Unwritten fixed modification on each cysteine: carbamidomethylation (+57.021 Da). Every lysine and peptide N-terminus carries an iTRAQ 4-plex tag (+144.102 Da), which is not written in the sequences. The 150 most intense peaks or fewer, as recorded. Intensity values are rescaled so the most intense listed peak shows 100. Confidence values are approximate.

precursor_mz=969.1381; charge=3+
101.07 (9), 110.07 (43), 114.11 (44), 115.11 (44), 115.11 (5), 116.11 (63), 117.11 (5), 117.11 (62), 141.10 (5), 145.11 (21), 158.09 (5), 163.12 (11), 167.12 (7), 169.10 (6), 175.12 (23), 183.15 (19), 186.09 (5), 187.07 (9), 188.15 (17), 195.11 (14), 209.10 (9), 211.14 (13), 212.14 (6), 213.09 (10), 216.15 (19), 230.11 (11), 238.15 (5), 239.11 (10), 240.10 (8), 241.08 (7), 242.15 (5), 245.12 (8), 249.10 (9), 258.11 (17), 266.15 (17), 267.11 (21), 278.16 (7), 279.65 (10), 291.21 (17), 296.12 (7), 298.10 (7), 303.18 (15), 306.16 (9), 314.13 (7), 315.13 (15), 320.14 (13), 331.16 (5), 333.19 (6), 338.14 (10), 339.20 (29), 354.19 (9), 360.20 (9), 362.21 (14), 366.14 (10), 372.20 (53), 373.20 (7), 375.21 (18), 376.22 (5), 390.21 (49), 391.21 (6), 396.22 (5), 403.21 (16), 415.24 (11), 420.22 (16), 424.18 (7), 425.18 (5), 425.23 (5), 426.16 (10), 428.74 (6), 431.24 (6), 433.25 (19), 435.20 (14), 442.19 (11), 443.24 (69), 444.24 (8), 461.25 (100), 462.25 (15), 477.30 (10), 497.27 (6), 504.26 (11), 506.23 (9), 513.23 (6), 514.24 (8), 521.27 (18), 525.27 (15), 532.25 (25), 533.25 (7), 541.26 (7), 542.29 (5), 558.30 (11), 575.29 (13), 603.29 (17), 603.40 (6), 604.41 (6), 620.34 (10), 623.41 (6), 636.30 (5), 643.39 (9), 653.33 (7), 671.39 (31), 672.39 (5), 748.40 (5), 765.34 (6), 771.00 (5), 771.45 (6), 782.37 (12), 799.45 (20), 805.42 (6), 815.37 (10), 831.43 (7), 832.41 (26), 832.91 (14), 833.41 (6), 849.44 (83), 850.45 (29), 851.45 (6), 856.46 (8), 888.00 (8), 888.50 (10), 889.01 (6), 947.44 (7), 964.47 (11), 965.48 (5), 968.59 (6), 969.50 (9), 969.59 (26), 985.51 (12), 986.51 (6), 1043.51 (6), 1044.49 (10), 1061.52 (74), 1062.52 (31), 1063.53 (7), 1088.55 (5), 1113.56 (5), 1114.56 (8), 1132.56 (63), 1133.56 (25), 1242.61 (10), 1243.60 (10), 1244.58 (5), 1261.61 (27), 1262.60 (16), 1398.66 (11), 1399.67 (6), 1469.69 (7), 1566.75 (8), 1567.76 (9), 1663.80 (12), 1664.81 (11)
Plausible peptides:
- ASSAPLQGEQEPPAHEAPDTQVTSASR | 99%
PTMs: only the fixed ones; Molecular formula: C118[13C]3H193N36[15N]O46; Bond coverage: 25 of 26; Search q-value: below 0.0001; Protein's organism: Mus musculus; Precursor neutral mass: 2904.392 Da
Assigned peaks: 175.12 y1, 333.19 y3, 420.22 y4, 521.27 y5, 620.34 y6, 748.40 y7, 849.44 y8, 425.23 y8 2+, 964.47 y9, 1061.52 y10, 1132.56 y11, 1261.61 y12, 1398.66 y13, 1469.69 y14, 1566.75 y15, 1663.80 y16, 832.41 y16 2+, 216.15 b1, 303.18 b2, 390.21 b3, 461.25 b4, 558.30 b5, 671.39 b6, 799.45 b7, 856.46 b8, 985.51 b9, 1113.56 b10, 1242.61 b11, 1243.60 b23 2+, 158.09 y1-NH3, 245.12 y2-NH3, 831.43 y8-H2O, 947.44 y9-NH3, 1043.51 y10-H2O, 1044.49 y10-NH3, 1114.56 y11-H2O, 1244.58 y12-NH3, 372.20 b3-H2O, 443.24 b4-H2O, 188.15 a1, 362.21 a3, 433.25 a4, 643.39 a6, 771.45 a7, 141.10 internal AP-CO, 167.12 internal PP-CO, 169.10 internal AP, 183.15 internal PL-CO, 186.09 internal QG, 187.07 internal GE, 195.11 internal PP, 209.10 internal AH, 211.14 internal PL, 213.09 internal PD, 230.11 internal TQ, 239.11 internal HE-CO, 240.10 internal EQ-H2O, 242.15 internal LQ, 249.10 internal HE-H2O, 258.11 internal EQ, 266.15 internal PPA, 267.11 internal HE, 296.12 internal PDT-H2O, 306.16 internal PAH, 314.13 internal PDT, 315.13 internal QGE, 320.14 internal AHE-H2O, 338.14 internal AHE, 339.20 internal PLQ, 396.22 internal PLQG, 403.21 internal PPAH, 435.20 internal PAHE, 442.19 internal PDTQ, 506.23 internal PAHEA, 525.27 internal PLQGE, 532.25 internal PPAHE, 541.26 internal PDTQV, 603.29 internal PPAHEA, 653.33 internal PLQGEQ, 101.07 imm Q, 110.07 imm H, 145.11 whole tag, 114.11 tag reporter, 115.11 tag reporter, 115.11 tag reporter, 116.11 tag reporter, 117.11 tag reporter, 117.11 tag reporter, 373.20 b3-H2O M+1, 391.21 b3 M+1, 444.24 b4-H2O M+1, 462.25 b4 M+1, 533.25 internal PPAHE M+1, 672.39 b6 M+1, 832.91 y16 2+ M+1, 833.41 y16 2+ M+2, 850.45 y8 M+1, 851.45 y8 M+2, 965.48 y9 M+1, 986.51 b9 M+1, 1062.52 y10 M+1, 1063.53 y10 M+2, 1133.56 y11 M+1, 1262.60 y12 M+1, 1399.67 y13 M+1, 1567.76 y15 M+1, 1664.81 y16 M+1

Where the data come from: Taxon: Mus musculus. Recorded for this sample: material: sperm; itraq mix: Cmtm4 knockout and wild type. Protein digestion was performed with trypsin. Note that the instrument was Q Exactive.